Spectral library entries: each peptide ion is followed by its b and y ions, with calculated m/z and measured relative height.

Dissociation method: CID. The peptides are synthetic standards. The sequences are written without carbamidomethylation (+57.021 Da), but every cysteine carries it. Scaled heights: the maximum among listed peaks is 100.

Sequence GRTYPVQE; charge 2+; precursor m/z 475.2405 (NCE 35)
148.06 9 y1
214.13 2 b2
276.12 27 y2
288.15 3 b5(2+)
315.18 4 b3
337.68 7 b6(2+)
375.19 4 y3
401.71 100 b7(2+)
446.73 15 y7(2+)
575.29 1 b5
674.36 71 b6
736.35 2 y6
802.42 50 b7

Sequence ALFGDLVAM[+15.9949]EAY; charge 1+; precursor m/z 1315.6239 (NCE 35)
504.25 2 b5
529.20 1 y4
600.23 5 y5
617.33 4 b6
699.30 5 y6
716.40 23 b7
787.43 18 b8
812.39 3 y7
934.47 20 b9
984.43 4 y9
1063.51 52 b10
1131.50 11 y10
1134.55 100 b11

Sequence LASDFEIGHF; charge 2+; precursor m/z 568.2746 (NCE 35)
166.09 3 y1
185.13 21 b2
272.16 5 b3
303.15 5 y2
360.17 22 y3
375.18 3 y6(2+)
387.19 12 b4
473.25 24 y4
476.21 26 y8(2+)
485.74 29 b9(2+)
511.73 5 y9(2+)
534.26 10 b5
602.29 22 y5
663.30 12 b6
749.36 26 y6
776.38 12 b7
833.40 2 b8
864.39 12 y7
951.42 100 y8
970.46 7 b9
1022.46 9 y9

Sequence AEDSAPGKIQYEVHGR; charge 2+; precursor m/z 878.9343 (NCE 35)
316.11 2 b3
369.20 6 y3
468.27 9 y4
474.18 3 b5
565.31 2 y9(2+)
593.82 2 y10(2+)
597.31 7 y5
642.35 100 y11(2+)
645.30 2 b12(2+)
677.86 13 y12(2+)
721.38 54 y13(2+)
756.35 2 b8
760.37 16 y6
763.37 2 b14(2+)
778.89 34 y14(2+)
843.42 6 y15(2+)
888.43 23 y7
997.49 4 b10
1001.52 36 y8
1129.61 4 y9
1160.56 2 b11
1186.63 6 y10
1283.69 58 y11
1289.60 4 b12
1354.72 2 y12
1388.67 3 b13
1525.73 4 b14

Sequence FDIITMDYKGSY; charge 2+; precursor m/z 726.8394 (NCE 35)
263.10 5 b2
269.11 2 y2
326.13 2 y3
366.66 3 y6(2+)
376.19 31 b3
454.23 9 y4
489.27 17 b4
539.25 1 y9(2+)
590.32 21 b5
592.79 3 b10(2+)
595.79 22 y10(2+)
617.29 18 y5
636.30 9 b11(2+)
653.31 5 y11(2+)
732.32 6 y6
836.39 7 b7
863.36 42 y7
964.41 100 y8
999.45 4 b8
1077.49 29 y9
1127.54 6 b9
1184.57 5 b10
1190.58 8 y10
1271.60 18 b11

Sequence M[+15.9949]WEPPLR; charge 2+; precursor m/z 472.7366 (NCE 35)
175.12 3 y1
241.66 5 y4(2+)
288.20 1 y2
306.18 18 y5(2+)
334.12 44 b2
385.26 4 y3
399.22 2 y6(2+)
463.16 88 b3
482.31 100 y4
560.22 1 b4
611.35 43 y5
770.35 2 b6
797.43 4 y6

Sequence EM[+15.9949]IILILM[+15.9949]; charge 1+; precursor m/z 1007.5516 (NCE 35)
390.17 5 b3
392.22 2 y3
503.25 14 b4
505.31 11 y4
616.34 41 b5
618.39 5 y5
729.42 100 b6
731.47 2 y6
842.51 79 b7

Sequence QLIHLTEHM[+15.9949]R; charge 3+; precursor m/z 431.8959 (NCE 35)
175.12 33 y1
345.16 33 y5(2+)
401.70 67 y6(2+)
470.23 33 y7(2+)
526.77 100 y8(2+)

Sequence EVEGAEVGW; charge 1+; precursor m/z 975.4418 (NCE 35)
358.16 2 b3
415.18 2 b4
486.22 12 b5
490.23 5 y4
561.27 1 y5
615.26 33 b6
618.29 6 y6
714.33 100 b7
747.33 18 y7
771.35 51 b8
846.40 1 y8

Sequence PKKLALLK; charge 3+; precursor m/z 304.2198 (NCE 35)
130.60 3 y2(2+)
147.11 31 y1
177.63 7 b3(2+)
187.14 6 y3(2+)
222.66 7 y4(2+)
226.15 93 b2
234.17 37 b4(2+)
260.20 45 y2
269.69 53 b5(2+)
279.20 21 y5(2+)
326.23 41 b6(2+)
343.25 18 y6(2+)
354.25 17 b3
373.28 55 y3
382.77 100 b7(2+)
407.30 78 y7(2+)
444.32 46 y4
467.33 8 b4
538.37 8 b5
557.40 10 y5
651.46 3 b6
685.50 2 y6

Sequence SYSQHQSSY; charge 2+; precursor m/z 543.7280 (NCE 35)
182.08 28 y1
251.10 33 b2
269.11 25 y2
338.13 6 b3
356.15 5 y3
409.68 10 b7(2+)
418.68 19 y7(2+)
453.19 23 b8(2+)
466.19 3 b4
484.20 6 y4
500.21 6 y8(2+)
603.25 10 b5
621.26 10 y5
731.31 14 b6
749.32 6 y6
818.34 46 b7
836.35 100 y7
905.37 47 b8

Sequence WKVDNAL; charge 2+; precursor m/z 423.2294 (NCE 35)
132.10 9 y1
159.09 1 imm. W
203.14 3 y2
315.18 6 b2
317.18 1 y3
330.19 4 y6(2+)
357.68 11 b6(2+)
414.25 100 b3
529.28 2 b4
531.28 6 y5
643.32 4 b5
659.37 4 y6
714.36 34 b6

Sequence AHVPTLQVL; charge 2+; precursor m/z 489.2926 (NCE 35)
231.17 12 y2
308.17 3 b3
359.23 3 y3
374.21 10 b7(2+)
423.75 100 b8(2+)
472.31 2 y4
506.27 1 b5
619.36 5 b6
670.41 2 y6
747.41 31 b7
846.48 13 b8

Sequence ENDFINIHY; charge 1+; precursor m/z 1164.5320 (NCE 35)
359.12 2 b3
432.22 8 y3
506.19 3 b4
546.27 26 y4
619.27 6 b5
659.35 11 y5
733.32 12 b6
806.42 39 y6
846.40 27 b7
921.45 12 y7
983.46 100 b8
1035.49 10 y8